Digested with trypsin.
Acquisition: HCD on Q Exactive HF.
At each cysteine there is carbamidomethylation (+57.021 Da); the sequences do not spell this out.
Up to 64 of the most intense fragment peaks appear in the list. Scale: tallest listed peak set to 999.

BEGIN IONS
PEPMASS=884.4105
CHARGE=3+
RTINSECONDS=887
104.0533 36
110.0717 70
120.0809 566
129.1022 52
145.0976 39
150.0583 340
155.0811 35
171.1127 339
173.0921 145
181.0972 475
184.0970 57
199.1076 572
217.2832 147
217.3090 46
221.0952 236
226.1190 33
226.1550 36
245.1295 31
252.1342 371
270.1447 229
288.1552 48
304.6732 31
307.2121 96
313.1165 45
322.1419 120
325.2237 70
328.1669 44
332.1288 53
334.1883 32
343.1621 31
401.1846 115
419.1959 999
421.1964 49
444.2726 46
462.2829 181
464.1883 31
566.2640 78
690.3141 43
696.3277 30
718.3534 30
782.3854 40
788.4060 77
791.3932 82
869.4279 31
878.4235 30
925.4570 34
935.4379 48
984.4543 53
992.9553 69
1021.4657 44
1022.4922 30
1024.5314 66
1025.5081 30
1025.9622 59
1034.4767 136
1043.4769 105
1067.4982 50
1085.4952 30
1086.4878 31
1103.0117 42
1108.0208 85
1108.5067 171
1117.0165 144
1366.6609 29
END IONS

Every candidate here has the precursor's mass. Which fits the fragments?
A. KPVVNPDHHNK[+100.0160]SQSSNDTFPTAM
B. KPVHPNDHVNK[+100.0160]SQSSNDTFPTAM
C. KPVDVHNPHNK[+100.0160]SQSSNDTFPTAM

Option B, KPVHPNDHVNK[+100.0160]SQSSNDTFPTAM.

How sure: 0.90
Fragment ions: 150.06: y1, 221.10: y2, 322.14: y3, 419.20: y4, 566.26: y5, 226.16: b2, 325.22: b3, 462.28: b4, 788.41: b7, 925.46: b8, 1024.53: b9, 791.39: b13^2, 878.42: b15^2, 935.44: b16^2, 992.96: b17^2, 1043.48: b18^2, 1117.02: b19^2, 401.18: y4-H2O, 307.21: b3-H2O, 444.27: b4-H2O, 718.35: b12-H2O^2, 782.39: b13-H2O^2, 869.43: b15-H2O^2, 984.45: b17-NH3^2, 1034.48: b18-H2O^2, 1108.02: b19-H2O^2, 1108.51: b19-NH3^2, 145.10: int TA-CO, 155.08: int TA-H2O, 171.11: int PT-CO, 173.09: int TA, 181.10: int PT-H2O, 199.11: int PT, 245.13: int FP, 252.13: int PTA-H2O, 270.14: int PTA, 334.19: int PVH, 343.16: int NK[+100.0160], 464.19: int HPND, 104.05: imm(M), 110.07: imm(H), 120.08: imm(F)